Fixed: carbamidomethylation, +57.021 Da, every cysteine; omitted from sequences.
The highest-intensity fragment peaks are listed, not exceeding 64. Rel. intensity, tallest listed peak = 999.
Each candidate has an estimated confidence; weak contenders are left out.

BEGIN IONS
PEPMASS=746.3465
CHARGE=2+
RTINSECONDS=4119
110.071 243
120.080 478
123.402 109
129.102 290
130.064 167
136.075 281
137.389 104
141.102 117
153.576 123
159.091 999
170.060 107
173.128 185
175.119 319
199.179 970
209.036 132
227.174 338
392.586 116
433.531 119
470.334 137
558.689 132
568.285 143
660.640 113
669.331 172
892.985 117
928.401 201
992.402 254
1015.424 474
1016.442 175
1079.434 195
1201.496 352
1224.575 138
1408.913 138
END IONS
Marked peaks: 120.080 (Imm-F), 136.075 (Imm-Y), 159.091 (Imm-W), 175.119 (y1+), 199.179 (a2+), 227.174 (b2+), 568.285 (y4-CH4SO+), 669.331 (y5-CH4SO+), 992.402 (y8+), 1079.434 (y9+)
Best match: IIWSGSDTYFM[+15.9949]R 0.90
Chemical formula: C68H98N16O20S
Monoisotopic mass: 1490.6864 Da
Mass error: -5.3 ppm
Share of listed intensity explained: 52%
Bonds covered: 4 of 11
Source protein: Methyltransferase FkbM domain-containing protein (NITMOv2_3503, A0A0K2GG09)
Protein positions: 219-230
Organism: Nitrospira moscoviensis
Order not fixed by the main ion series: G5-M11

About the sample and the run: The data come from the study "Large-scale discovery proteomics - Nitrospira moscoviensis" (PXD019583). The material is from Nitrospira moscoviensis. Experimental condition: run type: fraction series; strain: M-1; genome: NZ_CP011801.1; material: cells; medium: NOB mineral salts medium with nitrite; setting: membrane bioreactor, steady state; extract: soluble protein fraction, high pH reversed-phase fractionated; fraction: high pH fraction 7. Cleaved with trypsin. Acquisition was done on Q Exactive.